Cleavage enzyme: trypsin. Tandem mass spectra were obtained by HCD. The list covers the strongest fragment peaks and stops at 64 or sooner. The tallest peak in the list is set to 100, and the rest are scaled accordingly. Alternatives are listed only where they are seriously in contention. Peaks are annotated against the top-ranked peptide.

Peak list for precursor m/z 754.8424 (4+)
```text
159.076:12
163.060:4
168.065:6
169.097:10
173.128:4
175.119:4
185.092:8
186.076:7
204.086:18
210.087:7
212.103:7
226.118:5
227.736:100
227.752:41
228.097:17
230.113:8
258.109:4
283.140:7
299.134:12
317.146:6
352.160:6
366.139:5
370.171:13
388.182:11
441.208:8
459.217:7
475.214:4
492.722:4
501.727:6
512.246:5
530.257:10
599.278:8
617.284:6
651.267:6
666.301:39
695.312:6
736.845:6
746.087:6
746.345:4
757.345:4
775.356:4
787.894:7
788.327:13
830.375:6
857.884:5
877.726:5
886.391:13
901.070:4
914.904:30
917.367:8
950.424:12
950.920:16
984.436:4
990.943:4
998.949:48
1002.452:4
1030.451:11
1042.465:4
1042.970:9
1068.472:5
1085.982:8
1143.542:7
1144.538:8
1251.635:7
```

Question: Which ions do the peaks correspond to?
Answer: y1 175.119, y5 651.267, y6 788.327, y7 917.367, y8 1030.451, y9 1143.542, y15 2+ 857.884, y16 2+ 886.391, y17 2+ 914.904, y18 2+ 950.424, y19 2+ 998.949, y19 3+ 666.301, y20 2+ 1042.465, y20 3+ 695.312, y21 2+ 1085.982, b2 159.076, b4 317.146, b5 388.182, b6 459.217, b7 530.257, b8 617.284, b10 775.356, b3-H2O 228.097, b4-H2O 299.134, b5-H2O 370.171, b6-H2O 441.208, b7-H2O 512.246, b8-H2O 599.278, b10-H2O 757.345, b13-H2O 1002.452, PA internal 169.097, SP internal 185.092, SAA-H2O internal 212.103, PAG internal 226.118, SAA internal 230.113, QE internal 258.109, PAGG internal 283.140, y18 2+ isotope 950.920, y20 2+ isotope 1042.970, y9 isotope 1144.538

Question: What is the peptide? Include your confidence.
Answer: {"ASSAAAASASASSPAGGGGEAQELLEHC(+57.02)GVC(+57.02)R": "99%"}

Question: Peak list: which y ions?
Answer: y1, y5, y6, y7, y8, y9, y15, y16, y17, y18, y19, y20 and y21.

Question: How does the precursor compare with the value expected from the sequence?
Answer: Error -0.2 ppm vs. calculated m/z 754.8425.

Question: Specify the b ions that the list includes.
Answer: b2, b4, b5, b6, b7, b8 and b10.

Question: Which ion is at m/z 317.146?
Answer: The signal at m/z 317.146 is annotated b4: the first 4 residues (ASSA), charge 1+.